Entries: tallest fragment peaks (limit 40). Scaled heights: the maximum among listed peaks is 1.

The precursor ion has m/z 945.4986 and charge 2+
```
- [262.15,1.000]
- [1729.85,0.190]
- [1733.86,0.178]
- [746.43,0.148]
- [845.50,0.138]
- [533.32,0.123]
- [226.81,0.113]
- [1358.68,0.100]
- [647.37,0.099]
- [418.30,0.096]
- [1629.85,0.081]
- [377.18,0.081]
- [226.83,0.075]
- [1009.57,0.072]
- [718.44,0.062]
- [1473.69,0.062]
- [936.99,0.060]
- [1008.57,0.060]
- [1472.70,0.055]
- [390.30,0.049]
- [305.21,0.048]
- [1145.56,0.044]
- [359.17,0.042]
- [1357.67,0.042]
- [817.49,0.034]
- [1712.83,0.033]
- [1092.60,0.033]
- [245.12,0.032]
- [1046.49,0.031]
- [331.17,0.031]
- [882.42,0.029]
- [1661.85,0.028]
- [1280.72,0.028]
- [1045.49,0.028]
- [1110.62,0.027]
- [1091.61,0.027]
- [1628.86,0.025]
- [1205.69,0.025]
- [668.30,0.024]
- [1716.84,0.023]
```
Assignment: [TMTpro]-LDNVVYTLGYAN[Deamidated]SR
Estimated confidence: 0.99
Calculated mass: 1888.9855 Da | Precursor mass error: -1.5 ppm | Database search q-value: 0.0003 | Source protein: Small ribosomal subunit protein uS4A (rpsD1, Q6MJ35) | Protein positions: 100-113 | Organism: Bdellovibrio bacteriovorus
Fragment ions: y2 (262.15) | y3 (377.18) | y6 (668.30) | y8 (882.42) | y9 (1045.49) | y12 (1357.67) | y13 (1472.70) | b1 (418.30) | b2 (533.32) | b3 (647.37) | b4 (746.43) | b5 (845.50) | b6 (1008.57) | y2-NH3 (245.12) | y3-H2O (359.17) | b7-H2O (1091.61) | a1 (390.30) | a4 (718.44) | precursor-NH3++ (936.99) | intact tag (305.21) | b6 13C (1009.57) | y9 13C (1046.49) | b7-H2O 13C (1092.60) | y13 13C (1473.69)

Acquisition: The protein sample was treated with trypsin for digestion. Which instrument? Orbitrap Fusion Lumos.